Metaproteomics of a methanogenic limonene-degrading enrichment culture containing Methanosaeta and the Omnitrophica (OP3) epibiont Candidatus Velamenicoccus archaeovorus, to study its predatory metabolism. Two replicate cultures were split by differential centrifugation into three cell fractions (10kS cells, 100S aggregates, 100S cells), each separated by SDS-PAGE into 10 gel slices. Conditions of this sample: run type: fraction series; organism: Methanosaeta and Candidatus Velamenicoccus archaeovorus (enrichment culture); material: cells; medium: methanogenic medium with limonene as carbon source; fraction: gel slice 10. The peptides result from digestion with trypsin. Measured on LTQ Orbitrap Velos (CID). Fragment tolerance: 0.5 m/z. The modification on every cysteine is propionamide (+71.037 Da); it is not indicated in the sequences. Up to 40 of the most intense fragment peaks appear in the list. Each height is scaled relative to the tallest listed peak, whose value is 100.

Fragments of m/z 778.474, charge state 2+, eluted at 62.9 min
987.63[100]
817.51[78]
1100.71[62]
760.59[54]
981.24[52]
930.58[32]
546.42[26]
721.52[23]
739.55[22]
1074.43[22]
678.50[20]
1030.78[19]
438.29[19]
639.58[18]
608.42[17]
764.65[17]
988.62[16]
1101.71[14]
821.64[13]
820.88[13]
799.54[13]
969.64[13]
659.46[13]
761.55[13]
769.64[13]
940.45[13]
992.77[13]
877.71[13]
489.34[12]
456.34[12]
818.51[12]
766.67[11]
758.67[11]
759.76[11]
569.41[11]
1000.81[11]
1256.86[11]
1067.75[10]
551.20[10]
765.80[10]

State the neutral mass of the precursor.
Result 1554.933 Da; calc: (m/z − 1.00728) × 2.

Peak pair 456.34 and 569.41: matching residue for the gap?
The distance between the peaks is 113.07, which fits the residue mass of leucine or isoleucine (L/I), 113.08.

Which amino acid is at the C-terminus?
Lysine (K)

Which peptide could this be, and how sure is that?
ISVGVIGLGTIGSGVVK, very strong

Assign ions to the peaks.
438.29 b_5-H2O, 456.34 b_5, 489.34 y_5, 546.42 y_6, 569.41 b_6, 608.42 b_7-H2O, 659.46 y_7, 678.50 y_15^2, 721.52 b_8-H2O, 739.55 b_8, 760.59 y_8, 761.55 y_8 isotope, 769.64 parent-H2O^2, 799.54 y_9-H2O, 817.51 y_9, 818.51 y_9 isotope, 930.58 y_10, 969.64 y_11-H2O, 987.63 y_11, 988.62 y_11 isotope, 1067.75 b_12, 1100.71 y_12, 1101.71 y_12 isotope, 1256.86 y_14